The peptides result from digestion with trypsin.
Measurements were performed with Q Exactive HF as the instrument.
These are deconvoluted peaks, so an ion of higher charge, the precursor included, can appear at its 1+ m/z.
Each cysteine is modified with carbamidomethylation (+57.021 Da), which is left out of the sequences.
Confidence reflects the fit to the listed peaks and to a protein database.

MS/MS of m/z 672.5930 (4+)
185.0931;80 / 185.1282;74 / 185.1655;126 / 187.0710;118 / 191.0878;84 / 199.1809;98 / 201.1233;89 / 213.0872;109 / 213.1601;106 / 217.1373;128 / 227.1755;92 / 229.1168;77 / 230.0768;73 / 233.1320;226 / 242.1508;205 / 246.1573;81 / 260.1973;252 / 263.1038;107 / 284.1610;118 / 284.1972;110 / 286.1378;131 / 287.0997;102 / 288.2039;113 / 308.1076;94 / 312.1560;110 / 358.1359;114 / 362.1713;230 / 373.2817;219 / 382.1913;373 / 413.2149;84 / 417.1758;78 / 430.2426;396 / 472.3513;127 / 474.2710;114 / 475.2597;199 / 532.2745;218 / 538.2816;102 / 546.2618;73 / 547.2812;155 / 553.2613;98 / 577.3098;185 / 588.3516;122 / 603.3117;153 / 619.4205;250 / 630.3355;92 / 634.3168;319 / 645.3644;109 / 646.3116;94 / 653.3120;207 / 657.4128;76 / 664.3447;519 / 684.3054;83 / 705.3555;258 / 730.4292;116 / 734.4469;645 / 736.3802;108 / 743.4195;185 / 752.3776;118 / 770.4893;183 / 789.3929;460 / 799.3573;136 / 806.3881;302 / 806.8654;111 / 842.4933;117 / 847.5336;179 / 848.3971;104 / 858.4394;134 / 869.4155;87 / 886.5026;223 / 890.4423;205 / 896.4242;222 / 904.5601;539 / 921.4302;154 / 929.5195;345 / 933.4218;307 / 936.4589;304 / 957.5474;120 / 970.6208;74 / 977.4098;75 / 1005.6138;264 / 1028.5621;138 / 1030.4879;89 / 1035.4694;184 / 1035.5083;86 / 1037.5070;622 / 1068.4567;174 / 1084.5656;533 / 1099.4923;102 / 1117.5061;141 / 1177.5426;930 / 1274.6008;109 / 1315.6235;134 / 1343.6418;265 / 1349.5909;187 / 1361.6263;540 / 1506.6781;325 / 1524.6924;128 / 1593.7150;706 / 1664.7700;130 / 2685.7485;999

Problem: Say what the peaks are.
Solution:
ion	m/z
y2 +IK	260.20
y3 +I	373.28
y4 +V	472.35
y5 +F	619.42
y6 +D	734.45
y7 +L	847.53
y8 +G	904.56
b3 +MLH	382.19
b5 +GV	538.28
b6 +D	653.31
b7 +V	752.38
b11	1177.54
b12 +P	1274.60
b13 +S	1361.63
b14 +Y	1524.69
b14-18	1506.68
b15-18	1593.72
b16-18	1664.77
a2	217.14
internal-GLD	286.14
internal-DFV	362.17
internal-LDFV	475.26

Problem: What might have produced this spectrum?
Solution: MLHGVDVSSHNPSYSATGLDFVIIK
Certainty: confident, 99%

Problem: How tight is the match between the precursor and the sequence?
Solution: The error is +0.2 ppm, given a calculated m/z of 672.5929.

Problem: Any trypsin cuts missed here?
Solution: None were missed.

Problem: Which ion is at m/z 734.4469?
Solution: Assignment for m/z 734.4469: y6, i.e. the last 6 residues (DFVIIK), charge 1+.

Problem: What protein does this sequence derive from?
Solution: Autolytic lysozyme (lyc1, A0ABY3YZY3), residues 1 to 25.